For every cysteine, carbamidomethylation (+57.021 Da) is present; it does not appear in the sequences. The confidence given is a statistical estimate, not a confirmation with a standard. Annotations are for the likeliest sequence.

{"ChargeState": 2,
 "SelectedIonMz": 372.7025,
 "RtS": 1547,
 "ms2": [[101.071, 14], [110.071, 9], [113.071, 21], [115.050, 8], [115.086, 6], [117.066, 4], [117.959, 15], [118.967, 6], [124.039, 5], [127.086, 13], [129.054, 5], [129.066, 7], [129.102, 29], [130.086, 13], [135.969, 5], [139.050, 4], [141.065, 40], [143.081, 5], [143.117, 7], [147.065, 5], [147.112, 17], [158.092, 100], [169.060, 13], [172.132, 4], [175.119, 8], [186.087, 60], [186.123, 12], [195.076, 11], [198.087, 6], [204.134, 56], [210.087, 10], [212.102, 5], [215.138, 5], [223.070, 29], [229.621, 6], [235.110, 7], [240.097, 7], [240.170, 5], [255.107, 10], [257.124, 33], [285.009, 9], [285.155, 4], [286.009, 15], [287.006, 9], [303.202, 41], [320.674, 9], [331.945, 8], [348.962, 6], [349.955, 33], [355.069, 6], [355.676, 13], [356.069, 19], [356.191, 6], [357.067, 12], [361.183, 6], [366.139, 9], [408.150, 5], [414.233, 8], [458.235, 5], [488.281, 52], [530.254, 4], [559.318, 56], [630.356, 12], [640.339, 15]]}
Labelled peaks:
imm Q: 101.071
int. AA-CO: 115.086
int. AG: 129.066
y1-H2O: 129.102
y1-NH3: 130.086
int. AA: 143.081
y1: 147.112
a2: 158.092
b2-NH3: 169.060
b2: 186.087
y2-H2O: 186.123
y2: 204.134
b3-NH3: 240.097
b3: 257.124
int. GQV: 285.155
y3: 303.202
int. AGQV: 356.191
y4-NH3: 414.233
y5: 488.281
y6: 559.318
y7: 630.356
Proposed sequence: NAAGQVGK, near certain, 99%
Modified residues: none
Calculated mass: 743.3926 Da
Error: -2.9 ppm
Bonds covered: 6 of 7
Observed mass: 743.390 Da
Residues whose order the peaks leave open: G4-Q5

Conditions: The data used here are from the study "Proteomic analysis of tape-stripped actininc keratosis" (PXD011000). The sample derives from Homo sapiens. Recorded for this sample: material: tape-stripped skin stratum corneum; clinical group: normal skin. Digestion enzyme: trypsin. Spectra were acquired by HCD fragmentation; the instrument was Q Exactive.